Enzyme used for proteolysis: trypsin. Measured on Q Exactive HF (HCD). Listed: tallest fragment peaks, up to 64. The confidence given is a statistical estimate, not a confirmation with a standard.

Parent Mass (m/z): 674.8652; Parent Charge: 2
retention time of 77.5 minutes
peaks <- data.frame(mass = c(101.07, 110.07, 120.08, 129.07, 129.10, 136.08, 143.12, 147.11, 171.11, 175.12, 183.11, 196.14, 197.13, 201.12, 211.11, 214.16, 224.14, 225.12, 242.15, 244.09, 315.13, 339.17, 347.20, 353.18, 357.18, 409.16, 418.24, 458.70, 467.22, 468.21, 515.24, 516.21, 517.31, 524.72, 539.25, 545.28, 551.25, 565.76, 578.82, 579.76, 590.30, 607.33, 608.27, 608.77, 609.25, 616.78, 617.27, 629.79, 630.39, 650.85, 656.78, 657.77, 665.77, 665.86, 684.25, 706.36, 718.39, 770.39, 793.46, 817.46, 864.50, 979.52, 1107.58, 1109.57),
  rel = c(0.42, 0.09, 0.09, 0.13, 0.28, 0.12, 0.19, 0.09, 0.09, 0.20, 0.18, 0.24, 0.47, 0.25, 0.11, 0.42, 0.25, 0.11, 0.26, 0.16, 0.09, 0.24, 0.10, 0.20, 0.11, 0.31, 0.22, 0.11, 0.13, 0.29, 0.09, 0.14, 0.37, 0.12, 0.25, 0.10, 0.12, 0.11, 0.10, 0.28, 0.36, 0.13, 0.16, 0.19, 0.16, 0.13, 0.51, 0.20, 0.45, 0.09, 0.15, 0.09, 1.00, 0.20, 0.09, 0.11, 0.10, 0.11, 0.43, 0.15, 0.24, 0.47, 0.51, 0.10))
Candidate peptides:
#1 QLQDAYIVAATR (0.99)
Cleavages seen: 9 of 11
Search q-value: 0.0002
Marked peaks:
1107.58  y_10
979.52  y_9
630.39  y_6
793.46  y_7
101.07  a_1
214.16  a_2
517.31  y_5
468.21  b_4-NH3
242.15  b_2
539.25  b_5-NH3
224.14  b_2-H2O
864.50  y_8
418.24  y_4
353.18  b_3-NH3
665.86  precursor-H2O(2+)
175.12  y_1
143.12  int. VA-CO
244.09  int. QD
467.22  b_4-H2O
136.08  imm Y
225.12  b_2-NH3
357.18  int. LQD
347.20  y_3
545.28  y_10-H2O(2+)
171.11  int. VA
315.13  int. QDA